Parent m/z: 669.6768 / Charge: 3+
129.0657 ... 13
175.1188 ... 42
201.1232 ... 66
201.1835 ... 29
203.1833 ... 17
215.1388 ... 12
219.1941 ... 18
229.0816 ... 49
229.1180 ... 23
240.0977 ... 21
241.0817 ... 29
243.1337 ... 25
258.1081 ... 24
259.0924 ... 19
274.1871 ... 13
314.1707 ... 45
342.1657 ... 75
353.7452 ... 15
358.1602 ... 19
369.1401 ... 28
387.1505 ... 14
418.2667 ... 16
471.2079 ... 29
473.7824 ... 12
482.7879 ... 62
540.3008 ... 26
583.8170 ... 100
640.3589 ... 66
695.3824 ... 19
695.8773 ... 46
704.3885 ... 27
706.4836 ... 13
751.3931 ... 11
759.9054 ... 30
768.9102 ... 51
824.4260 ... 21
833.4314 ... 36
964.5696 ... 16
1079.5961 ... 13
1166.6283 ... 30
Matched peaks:
ion	m/z
y1	175.1188
y2	274.1871
y3	706.4836
y3^2	353.7452
y4^2	418.2667
y5	964.5696
y5^2	482.7879
y6	1079.5961
y6^2	540.3008
y7	1166.6283
y7^2	583.8170
y8^2	640.3589
y9^2	704.3885
y10^2	768.9102
y11^2	833.4314
b2	229.0816
b3	342.1657
b4	471.2079
y5-H2O^2	473.7824
y9-H2O^2	695.3824
y9-NH3^2	695.8773
y10-H2O^2	759.9054
y11-H2O^2	824.4260
a3	314.1707
int. LS	201.1232
int. LE-CO	215.1388
int. DL	229.1180
int. EQ-H2O	240.0977
int. EE-H2O	241.0817
int. LE	243.1337
int. EQ	258.1081
int. EE	259.0924
int. DLE	358.1602
int. EEQ-H2O	369.1401
int. EEQ	387.1505
Suggested sequence: (ac)-ADLEEQLSDEEK(itraq8)VR (prob. 0.99)
Modified residues: acetylation on the N-terminus and an iTRAQ 8-plex tag on K12
Chemical formula: C77[13C]7H139N22[15N]O33
Theoretical neutral mass: 2006.0111 Da
Precursor error: -1.3 ppm
Explained intensity: 93%
Bond coverage: 12 of 13
Protein: F-actin-capping protein subunit alpha-2 (Capza2, Q3T1K5)
Observed mass: 2006.009 Da

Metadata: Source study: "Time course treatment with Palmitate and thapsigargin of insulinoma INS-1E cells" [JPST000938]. Sample species: Rattus rattus. Recorded for this sample: material: INS-1E insulinoma cells; strain: INS-1E. Protease for the digest: trypsin. Fragment spectra were generated by HCD and measured on LTQ Orbitrap Velos.